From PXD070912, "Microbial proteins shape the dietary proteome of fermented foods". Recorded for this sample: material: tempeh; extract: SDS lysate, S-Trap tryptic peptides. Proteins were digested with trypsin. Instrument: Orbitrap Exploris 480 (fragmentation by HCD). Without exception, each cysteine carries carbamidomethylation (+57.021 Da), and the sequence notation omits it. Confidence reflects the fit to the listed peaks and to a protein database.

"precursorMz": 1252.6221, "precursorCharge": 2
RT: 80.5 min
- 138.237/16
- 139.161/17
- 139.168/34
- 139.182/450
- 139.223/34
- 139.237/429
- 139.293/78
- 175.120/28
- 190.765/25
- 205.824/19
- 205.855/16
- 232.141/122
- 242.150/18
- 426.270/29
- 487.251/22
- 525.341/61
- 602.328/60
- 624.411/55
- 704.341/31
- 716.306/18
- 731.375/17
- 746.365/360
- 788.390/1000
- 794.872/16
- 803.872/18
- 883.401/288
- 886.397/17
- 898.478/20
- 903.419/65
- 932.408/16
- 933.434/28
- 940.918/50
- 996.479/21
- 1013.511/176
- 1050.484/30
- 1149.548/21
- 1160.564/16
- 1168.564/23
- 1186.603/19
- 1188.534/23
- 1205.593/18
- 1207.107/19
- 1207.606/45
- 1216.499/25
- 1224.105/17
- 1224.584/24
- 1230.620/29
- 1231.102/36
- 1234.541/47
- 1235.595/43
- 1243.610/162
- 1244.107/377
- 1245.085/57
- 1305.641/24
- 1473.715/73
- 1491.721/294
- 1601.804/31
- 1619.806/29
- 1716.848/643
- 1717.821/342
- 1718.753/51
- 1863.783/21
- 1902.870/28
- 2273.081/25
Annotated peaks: 175.120 y1+, 232.141 y2+, 602.328 y5+, 731.375 y6+, 788.390 y7+, 903.419 y8+, 1050.484 y9+, 1149.548 y10+, 1305.641 y11+, 1491.721 y13+, 746.365 y13++, 803.872 y14++, 940.918 y16++, 1160.564 y20++, 426.270 b4+, 525.341 b5+, 624.411 b6+, 898.478 b8+, 1013.511 b9+, 1601.804 b14+, 1716.848 b15+, 1902.870 b17+, 2273.081 b20+, 886.397 y8-NH3+, 1473.715 y13-H2O+, 794.872 y14-H2O++, 1863.783 y16-NH3+, 932.408 y16-NH3++, 996.479 b9-NH3+, 1243.610 precursor-H2O++, 1244.107 precursor-NH3++, 242.150 internal IQ
First choice: ALIQVVNCN[Deamidated]GERVFDGELQEGR [0.99]
Modified residues: deamidation on N9 | Formula: C105H170N32O37S | Mass error: +6.8 ppm | Matched intensity: 62% | Cleavages seen: 15 of 21 | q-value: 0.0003 | Neutral mass: 2503.230 Da